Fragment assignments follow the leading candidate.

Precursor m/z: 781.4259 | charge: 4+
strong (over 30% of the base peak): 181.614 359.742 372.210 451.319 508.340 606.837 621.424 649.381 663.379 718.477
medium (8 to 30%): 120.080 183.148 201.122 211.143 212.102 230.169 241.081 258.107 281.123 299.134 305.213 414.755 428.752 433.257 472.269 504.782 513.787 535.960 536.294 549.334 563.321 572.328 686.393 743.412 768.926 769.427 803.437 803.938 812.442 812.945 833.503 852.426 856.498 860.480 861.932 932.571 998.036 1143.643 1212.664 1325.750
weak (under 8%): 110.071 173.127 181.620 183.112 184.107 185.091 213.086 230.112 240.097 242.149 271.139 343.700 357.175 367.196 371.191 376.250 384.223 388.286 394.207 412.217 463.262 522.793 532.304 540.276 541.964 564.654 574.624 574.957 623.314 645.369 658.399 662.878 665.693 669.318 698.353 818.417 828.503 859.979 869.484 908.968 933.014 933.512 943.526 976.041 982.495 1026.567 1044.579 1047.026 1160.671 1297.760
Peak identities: {"Imm-H": 110.071, "Imm-F": 120.080, "internal IS-CO": 173.127, "internal IS-H2O": 183.112, "internal LP-CO": 183.148, "internal PN-CO": 184.107, "internal DP-CO": 185.091, "internal IS": 201.122, "internal LP": 211.143, "internal PN": 212.102, "internal DP": 213.086, "internal QE-CO": 230.112, "internal QE-H2O": 240.097, "internal LQ": 242.149, "internal QE": 258.107, "internal PNS-H2O": 281.123, "internal PNS": 299.134, "intact tag": 305.213, "b3++": 343.700, "internal QEV": 357.175, "y4++": 359.742, "internal LQE": 371.191, "b4++": 372.210, "internal LPNS": 412.217, "b5++": 428.752, "y1+": 451.319, "b6-H2O++": 463.262, "b6++": 472.269, "y2+": 508.340, "b7-H2O++": 513.787, "b7++": 522.793, "internal PNSLQ": 540.276, "b2+": 549.334, "b8-H2O++": 563.321, "b8++": 572.328, "b9-H3PO4++": 606.837, "y3+": 621.424, "a3+": 658.399, "b10-H3PO4++": 663.379, "internal PNSLQE": 669.318, "b3+": 686.393, "y4+": 718.477, "b4+": 743.412, "b12-H3PO4++": 768.926, "b12-H3PO4++ M+1": 769.427, "b13-H3PO4++": 812.442, "b13-H3PO4++ M+1": 812.945, "a5+": 828.503, "y5+": 833.503, "b13-H2O++": 852.426, "b5+": 856.498, "b14-H2O++": 908.968, "y6+": 932.571, "b15-H3PO4++": 933.014, "b15-H3PO4++ M+1": 933.512, "b6+": 943.526, "b7-H2O+": 1026.567, "b7+": 1044.579, "b8+": 1143.643, "y8+": 1160.671, "b9-H3PO4+": 1212.664, "b10-H3PO4+": 1325.750}
What it could be:
1. [TMTpro]-PFHGISTVS[Phospho]LPNSLQEVVDPLGK[TMTpro] | probable
Modifications: a TMTpro tag on the N-terminus, phosphorylation on S9 and a TMTpro tag on K23; Molecular formula: C126[13C]14H227N30[15N]4O43P; Monoisotopic mass: 3121.6710 Da; Precursor error: +1.1 ppm; Taxon: Homo sapiens; Measured neutral mass: 3121.674 Da; Order not fixed by the main ion series: P1-F2, S9-Q15, E16-V17

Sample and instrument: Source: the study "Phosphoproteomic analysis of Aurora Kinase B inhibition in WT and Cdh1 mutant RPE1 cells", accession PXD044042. The sample originates from Homo sapiens. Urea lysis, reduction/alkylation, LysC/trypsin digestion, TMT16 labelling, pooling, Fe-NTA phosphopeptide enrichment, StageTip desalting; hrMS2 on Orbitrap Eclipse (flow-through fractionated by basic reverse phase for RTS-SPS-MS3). Sample details: strain: RPE1; material: cells; tmt mix: wild type and Cdh1 mutant, barasertib and untreated. Enzyme: trypsin. Fragmentation: HCD; instrument: Orbitrap Eclipse.